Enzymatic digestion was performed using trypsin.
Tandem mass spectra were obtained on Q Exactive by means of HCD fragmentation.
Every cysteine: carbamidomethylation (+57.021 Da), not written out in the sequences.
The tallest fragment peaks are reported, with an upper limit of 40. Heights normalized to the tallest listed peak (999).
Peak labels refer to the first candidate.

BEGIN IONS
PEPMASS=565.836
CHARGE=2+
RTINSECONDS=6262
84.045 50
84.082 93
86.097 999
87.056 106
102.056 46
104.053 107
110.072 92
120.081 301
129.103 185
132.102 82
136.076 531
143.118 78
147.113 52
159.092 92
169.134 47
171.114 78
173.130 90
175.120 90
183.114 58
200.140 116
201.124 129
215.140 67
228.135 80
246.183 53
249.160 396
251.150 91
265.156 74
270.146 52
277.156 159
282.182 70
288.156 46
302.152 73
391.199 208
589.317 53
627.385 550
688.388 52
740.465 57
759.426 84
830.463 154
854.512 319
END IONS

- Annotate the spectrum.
  84.045 (imm(E-H2O)), 86.097 (imm(L/I)), 87.056 (imm(N)), 102.056 (imm(E)), 136.076 (imm(Y)), 175.120 (y1), 200.140 (int(LN-CO)), 228.135 (int(LN)), 249.160 (a2), 277.156 (b2), 391.199 (b3), 627.385 (y5), 740.465 (y6), 854.512 (y7)

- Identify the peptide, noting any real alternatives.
  1. YLNIPEIIR, good

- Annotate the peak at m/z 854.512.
  Assignment for m/z 854.512: y7, i.e. the last 7 residues (NIPEIIR), charge 1+.